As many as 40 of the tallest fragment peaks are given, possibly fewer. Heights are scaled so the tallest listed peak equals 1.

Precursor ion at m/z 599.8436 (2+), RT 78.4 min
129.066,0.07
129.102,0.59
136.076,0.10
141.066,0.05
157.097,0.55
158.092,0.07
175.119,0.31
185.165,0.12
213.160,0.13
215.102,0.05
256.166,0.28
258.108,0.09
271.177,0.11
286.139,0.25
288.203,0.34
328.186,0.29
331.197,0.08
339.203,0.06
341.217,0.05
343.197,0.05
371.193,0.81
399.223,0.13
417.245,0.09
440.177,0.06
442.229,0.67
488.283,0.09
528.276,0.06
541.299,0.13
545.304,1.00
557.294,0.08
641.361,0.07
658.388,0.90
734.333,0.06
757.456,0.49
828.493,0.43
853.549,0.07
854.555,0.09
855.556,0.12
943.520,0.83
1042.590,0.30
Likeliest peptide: [+43.0058]-LVDAVLGAEIR
Conf.: confident
Alternatives: -
PTMs: carbamylation on the N-terminus | Mass error: +0.8 ppm | Explained intensity: 89% | Bonds covered: 10 of 10 | Neutral mass: 1197.673 Da
Assigned peaks:
  175.12 y1
  288.20 y2
  417.25 y3
  488.28 y4
  545.30 y5
  658.39 y6
  757.46 y7
  828.49 y8
  943.52 y9
  1042.59 y10
  157.10 b1
  256.17 b2
  371.19 b3
  442.23 b4
  541.30 b5
  158.09 y1-NH3
  271.18 y2-NH3
  528.28 y5-NH3
  641.36 y6-NH3
  129.10 a1
  343.20 a3
  129.07 int(GA)
  185.17 int(VL-CO)
  213.16 int(VL)
  215.10 int(VD)
  258.11 int(GAE)
  286.14 int(VDA)
  341.22 int(AVLG)
  399.22 int(DAVL)

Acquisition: The sample was prepared from Homo sapiens. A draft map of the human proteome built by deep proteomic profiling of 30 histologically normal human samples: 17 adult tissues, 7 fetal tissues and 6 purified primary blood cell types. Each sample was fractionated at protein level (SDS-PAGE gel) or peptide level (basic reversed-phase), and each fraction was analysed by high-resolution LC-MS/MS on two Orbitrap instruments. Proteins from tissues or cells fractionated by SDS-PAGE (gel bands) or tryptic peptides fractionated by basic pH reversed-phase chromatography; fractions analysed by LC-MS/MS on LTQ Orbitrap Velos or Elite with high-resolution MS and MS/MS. Conditions of this sample: clinical group: histologically normal; time: adult; material: CD4+ T cells; extract: basic reversed-phase peptide fractionation; method: basic reversed-phase fractionation, LTQ Orbitrap Elite; fraction: 17. Enzymatic digestion was performed using trypsin. These are HCD spectra.